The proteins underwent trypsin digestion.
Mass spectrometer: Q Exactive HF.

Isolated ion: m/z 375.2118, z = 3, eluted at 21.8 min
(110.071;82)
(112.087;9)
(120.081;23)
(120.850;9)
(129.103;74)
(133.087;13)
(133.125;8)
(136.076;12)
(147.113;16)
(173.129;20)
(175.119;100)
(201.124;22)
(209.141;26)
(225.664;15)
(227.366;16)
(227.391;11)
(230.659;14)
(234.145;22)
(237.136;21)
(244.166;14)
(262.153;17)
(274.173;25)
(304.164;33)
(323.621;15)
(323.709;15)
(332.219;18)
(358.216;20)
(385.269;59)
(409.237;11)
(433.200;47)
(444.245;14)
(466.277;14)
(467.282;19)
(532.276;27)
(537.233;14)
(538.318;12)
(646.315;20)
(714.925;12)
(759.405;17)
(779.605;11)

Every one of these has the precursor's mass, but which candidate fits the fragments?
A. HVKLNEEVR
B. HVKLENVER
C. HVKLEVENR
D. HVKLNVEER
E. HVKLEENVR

Candidate D.

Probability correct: 99%
Fragment ions:
| m/z | ion |
|---|---|
| 175.119 | y(1) |
| 110.071 | H immonium |
| 433.200 | y(3) |
| 304.164 | y(2) |
| 532.276 | y(4) |
| 209.141 | a(2) |
| 237.136 | b(2) |
| 646.315 | y(5) |
| 759.405 | y(6) |
| 230.659 | b(4)-H2O^2 |
| 444.245 | y(7)^2 |
| 112.087 | R-NH3 immonium |